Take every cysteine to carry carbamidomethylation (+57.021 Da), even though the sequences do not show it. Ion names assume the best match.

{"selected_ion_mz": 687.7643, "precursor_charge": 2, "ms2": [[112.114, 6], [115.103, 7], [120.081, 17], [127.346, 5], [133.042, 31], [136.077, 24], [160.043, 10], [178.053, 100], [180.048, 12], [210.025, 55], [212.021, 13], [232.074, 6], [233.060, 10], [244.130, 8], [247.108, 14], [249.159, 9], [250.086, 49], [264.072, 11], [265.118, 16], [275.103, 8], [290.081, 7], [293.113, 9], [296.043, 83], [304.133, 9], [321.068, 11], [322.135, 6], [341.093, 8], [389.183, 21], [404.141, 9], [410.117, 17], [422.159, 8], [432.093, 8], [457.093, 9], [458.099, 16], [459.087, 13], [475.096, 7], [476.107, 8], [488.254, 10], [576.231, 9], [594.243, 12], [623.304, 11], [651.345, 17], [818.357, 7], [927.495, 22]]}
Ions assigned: Imm-C(cam) (133.042), Imm-Y (136.077), y(2)-H2O (232.074), y(2) (250.086), a(2) (265.118), b(2)-H2O (275.103), b(2) (293.113), b(3)-H2O (404.141), y(3) (410.117), b(3) (422.159), b(5)-H2O (576.231), b(5) (594.243), b(7)-H2O (818.357)
Likeliest peptide: EYEATLEECCA [secure]
Formula: C55H83N13O24S2
Monoisotopic mass: 1373.5115 Da
Intensity explained: 27%
Bonds covered: 5 of 10
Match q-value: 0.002
From protein: Albumin (ALB, P02769)
Location: 375-385
Observed mass: 1373.514 Da
Residues the ladder does not order: E1-Y2, A4-T5, L6-E8, C10-A11

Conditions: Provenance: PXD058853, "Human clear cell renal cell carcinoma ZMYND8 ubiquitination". Species: Homo sapiens. Sample conditions: strain: HEK293T; material: cell lysate immunoprecipitate; genotype: overexpression of tagged ZMYND8, ubiquitin and SPOP. Protease: trypsin. Note that the instrument was LTQ Orbitrap Elite. Peaks come from MaxQuant's processed lists, in which most multiply charged fragments are given as 1+.